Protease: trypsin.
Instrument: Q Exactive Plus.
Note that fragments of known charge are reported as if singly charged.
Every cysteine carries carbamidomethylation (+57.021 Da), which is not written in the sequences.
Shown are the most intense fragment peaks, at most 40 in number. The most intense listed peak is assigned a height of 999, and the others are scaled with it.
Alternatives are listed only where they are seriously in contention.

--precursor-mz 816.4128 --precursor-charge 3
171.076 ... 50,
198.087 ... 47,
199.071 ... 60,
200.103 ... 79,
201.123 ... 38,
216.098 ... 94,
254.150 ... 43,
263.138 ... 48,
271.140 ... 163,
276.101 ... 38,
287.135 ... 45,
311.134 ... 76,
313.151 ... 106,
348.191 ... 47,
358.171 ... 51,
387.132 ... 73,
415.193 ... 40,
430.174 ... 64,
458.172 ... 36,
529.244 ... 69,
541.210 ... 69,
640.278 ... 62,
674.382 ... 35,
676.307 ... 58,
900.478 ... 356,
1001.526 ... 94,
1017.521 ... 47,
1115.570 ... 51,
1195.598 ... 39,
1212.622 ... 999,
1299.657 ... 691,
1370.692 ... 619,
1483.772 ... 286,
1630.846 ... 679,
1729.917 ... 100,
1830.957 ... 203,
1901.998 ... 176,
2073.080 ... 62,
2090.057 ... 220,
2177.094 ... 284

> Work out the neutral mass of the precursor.
Taking the proton mass 1.00728 off the m/z and then multiplying by 3 gives 2446.217 Da.

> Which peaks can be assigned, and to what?
674.382,y5
900.478,y7
1001.526,y8
1115.570,y9
1212.622,y10
1299.657,y11
1370.692,y12
1483.772,y13
1630.846,y14
1729.917,y15
1830.957,y16
1901.998,y17
2090.057,y19
2177.094,y20
271.140,b3
358.171,b4
415.193,b5
1195.598,y10-17
198.087,internal QS-18
200.103,internal AQ
201.123,internal TV
216.098,internal QS
276.101,internal SGM
287.135,internal AQS
313.151,internal PNT
348.191,internal TVF

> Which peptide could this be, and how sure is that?
AAQSGMATVFLASPNTPEERLEK, 99%

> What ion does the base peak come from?
The annotation at m/z 1212.622 is y10, which stands for the last 10 residues (PNTPEERLEK), charge 1+.

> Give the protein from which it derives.
Tryptophan synthase alpha chain (trpA, A0A060HHB2), residues 147 to 169.